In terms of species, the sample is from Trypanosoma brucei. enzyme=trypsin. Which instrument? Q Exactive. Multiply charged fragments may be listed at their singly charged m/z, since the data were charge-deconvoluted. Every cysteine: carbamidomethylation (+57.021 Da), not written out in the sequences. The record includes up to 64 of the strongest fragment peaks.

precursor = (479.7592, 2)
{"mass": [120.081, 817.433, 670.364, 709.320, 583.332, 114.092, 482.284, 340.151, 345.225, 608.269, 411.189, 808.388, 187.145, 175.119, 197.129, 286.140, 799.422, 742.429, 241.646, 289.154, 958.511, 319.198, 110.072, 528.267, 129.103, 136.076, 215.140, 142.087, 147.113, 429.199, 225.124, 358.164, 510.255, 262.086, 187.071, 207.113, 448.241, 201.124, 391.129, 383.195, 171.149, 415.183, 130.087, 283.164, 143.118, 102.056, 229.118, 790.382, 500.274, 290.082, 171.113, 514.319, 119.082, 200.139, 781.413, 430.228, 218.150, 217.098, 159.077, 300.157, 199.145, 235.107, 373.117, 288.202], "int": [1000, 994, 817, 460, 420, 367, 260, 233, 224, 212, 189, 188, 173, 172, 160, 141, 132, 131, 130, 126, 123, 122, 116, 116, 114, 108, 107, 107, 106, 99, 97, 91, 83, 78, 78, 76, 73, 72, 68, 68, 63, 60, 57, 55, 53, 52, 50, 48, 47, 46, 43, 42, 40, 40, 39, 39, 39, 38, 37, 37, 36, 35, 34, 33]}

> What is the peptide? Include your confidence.
1. [Acetyl]-VFSTHGIR (prob. 99%)

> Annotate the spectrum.
ion	m/z
immonium F	120.081
y(7)	817.433
y(6)	670.364
y(5)	583.332
a(1)	114.092
y(4)	482.284
y(3)	345.225
y(1)	175.119
y(7)-H2O	799.422
y(4)^2	241.646
b(2)	289.154
parent	958.511
immonium H	110.072
b(1)	142.087
internal-FS-CO	207.113
y(5)-H2O^2	283.164
internal-GI-CO	143.118
internal-GI	171.113
internal-FS-H2O	217.098
internal-FS	235.107
y(2)	288.202

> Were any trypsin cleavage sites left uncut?
No.

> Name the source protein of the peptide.
Uncharacterized protein (Tb07.30D13.320, Q57TY3), residues 2 to 9.